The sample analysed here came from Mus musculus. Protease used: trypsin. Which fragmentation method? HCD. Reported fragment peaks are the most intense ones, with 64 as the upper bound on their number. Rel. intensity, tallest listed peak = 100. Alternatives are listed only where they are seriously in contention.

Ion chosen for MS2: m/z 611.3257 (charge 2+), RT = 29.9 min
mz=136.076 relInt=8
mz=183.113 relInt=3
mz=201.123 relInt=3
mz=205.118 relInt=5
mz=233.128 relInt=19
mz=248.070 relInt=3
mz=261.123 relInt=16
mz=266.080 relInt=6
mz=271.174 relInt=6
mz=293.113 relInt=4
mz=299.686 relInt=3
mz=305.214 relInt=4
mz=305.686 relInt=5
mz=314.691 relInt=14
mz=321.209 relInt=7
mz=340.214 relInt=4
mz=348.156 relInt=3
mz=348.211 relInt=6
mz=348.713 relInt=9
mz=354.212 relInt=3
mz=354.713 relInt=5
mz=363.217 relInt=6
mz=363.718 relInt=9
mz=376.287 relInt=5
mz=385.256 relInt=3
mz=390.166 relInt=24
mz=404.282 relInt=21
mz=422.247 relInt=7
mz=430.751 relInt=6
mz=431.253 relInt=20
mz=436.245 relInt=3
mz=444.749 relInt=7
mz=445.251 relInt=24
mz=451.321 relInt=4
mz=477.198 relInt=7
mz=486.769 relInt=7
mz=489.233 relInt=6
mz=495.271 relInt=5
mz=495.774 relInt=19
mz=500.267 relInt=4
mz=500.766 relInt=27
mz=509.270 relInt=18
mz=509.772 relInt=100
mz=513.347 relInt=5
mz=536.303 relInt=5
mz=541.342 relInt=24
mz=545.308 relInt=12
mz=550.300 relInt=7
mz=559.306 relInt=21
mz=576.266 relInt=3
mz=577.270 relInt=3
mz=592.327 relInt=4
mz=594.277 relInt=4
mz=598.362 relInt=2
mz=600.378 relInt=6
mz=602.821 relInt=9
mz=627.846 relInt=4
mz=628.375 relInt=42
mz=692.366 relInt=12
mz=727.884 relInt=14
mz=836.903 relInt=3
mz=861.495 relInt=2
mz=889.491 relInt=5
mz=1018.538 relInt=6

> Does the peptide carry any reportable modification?
Yes, namely a TMTpro tag on the N-terminus.

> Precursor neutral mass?
Neutral mass = 2 × (m/z − 1.00728) = 1220.637 Da.

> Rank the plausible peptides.
(tmtpro)-VHSPYEVS [98%]

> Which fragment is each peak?
Imm-Y 136.076, y2 205.118, whole tag 305.214, int(SPY) 348.156, b4-H2O++ 354.212, b4++ 363.217, a1 376.287, int(PYE) 390.166, b1 404.282, b5++ 444.749, int(SPYE) 477.198, int(PYEV) 489.233, b6-H2O++ 500.267, b6++ 509.270, a2 513.347, b2 541.342, y5-H2O 576.266, y5 594.277, a3 600.378, b3 628.375

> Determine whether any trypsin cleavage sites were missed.
There are none.

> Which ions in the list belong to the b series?
b1, b2, b3, b4, b5 and b6.

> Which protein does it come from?
Synaptosomal-associated protein 47 (Snap47, Q8R570), residues 259 to 266.